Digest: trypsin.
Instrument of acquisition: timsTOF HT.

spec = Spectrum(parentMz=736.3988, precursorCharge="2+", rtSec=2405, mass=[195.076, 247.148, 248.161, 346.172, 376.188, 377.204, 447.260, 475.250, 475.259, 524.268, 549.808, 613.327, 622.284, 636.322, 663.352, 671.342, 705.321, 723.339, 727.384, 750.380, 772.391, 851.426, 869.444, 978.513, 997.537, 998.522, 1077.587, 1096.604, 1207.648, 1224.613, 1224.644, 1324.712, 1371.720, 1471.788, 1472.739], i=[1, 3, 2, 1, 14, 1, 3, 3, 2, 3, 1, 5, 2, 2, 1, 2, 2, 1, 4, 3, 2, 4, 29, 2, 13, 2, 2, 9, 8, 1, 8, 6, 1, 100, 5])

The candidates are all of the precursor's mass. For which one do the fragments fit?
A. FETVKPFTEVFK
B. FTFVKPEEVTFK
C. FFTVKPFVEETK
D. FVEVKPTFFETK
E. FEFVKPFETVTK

Candidate D, FVEVKPTFFETK.

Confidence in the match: 99%
Ions assigned: 247.15 is b2, 248.16 is y2, 376.19 is b3, 377.20 is y3, 447.26 is a4, 475.26 is b4, 524.27 is y4, 613.33 is y10++, 663.35 is b11++, 671.34 is y5, 723.34 is int PTFFET, 727.38 is p-H2O++, 772.39 is y6, 851.43 is y7-H2O, 869.44 is y7, 997.54 is y8, 1077.59 is b9-H2O, 1096.60 is y9, 1207.65 is y10-H2O, 1224.64 is b10, 1324.71 is y11, 1471.79 is p